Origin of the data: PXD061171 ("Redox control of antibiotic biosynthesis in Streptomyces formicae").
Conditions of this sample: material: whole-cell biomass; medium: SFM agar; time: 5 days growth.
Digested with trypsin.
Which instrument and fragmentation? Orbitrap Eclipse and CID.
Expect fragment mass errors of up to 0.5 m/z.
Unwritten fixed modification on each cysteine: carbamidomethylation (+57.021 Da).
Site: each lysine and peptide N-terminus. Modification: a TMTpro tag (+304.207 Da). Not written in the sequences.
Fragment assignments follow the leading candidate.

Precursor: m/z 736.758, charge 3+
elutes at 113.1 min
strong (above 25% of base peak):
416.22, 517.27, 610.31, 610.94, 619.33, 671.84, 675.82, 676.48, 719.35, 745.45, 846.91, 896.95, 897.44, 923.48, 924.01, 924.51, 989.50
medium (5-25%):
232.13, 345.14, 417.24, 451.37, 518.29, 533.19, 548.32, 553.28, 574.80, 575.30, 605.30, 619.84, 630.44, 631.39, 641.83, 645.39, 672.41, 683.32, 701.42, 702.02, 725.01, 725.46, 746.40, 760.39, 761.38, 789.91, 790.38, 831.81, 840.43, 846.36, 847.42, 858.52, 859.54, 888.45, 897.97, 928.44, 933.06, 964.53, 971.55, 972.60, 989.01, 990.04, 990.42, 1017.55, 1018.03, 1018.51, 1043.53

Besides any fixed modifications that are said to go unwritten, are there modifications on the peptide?
Modifications to report: none.

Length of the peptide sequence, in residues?
It has 19 residues.

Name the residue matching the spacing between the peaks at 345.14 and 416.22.
The gap comes to 71.08. The residue that fits is alanine (A), residue mass 71.04.

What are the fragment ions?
{"y2": 232.13, "y3": 345.14, "y4": 416.22, "y5": 517.27, "y6": 630.44, "y7": 745.45, "y8": 858.52, "y9": 971.55, "y14 2+": 725.01, "y18 2+": 924.01, "b5": 760.39, "b7": 964.53, "b10 2+": 619.33, "b11 2+": 675.82, "b13 2+": 790.38, "b14 2+": 846.91, "b15 2+": 897.44, "b17 2+": 989.50, "b18 2+": 1018.03, "y8-H2O": 840.43, "b9-H2O 2+": 574.80, "b10-H2O 2+": 610.31, "y4 isotope": 417.24, "y5 isotope": 518.29, "y6 isotope": 631.39}

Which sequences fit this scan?
GLDGIGFTTALLDLTALGR, 99%

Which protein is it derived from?
Thioredoxin domain-containing protein (KY5_1921c, A0A291Q5F2), residues 178 to 196.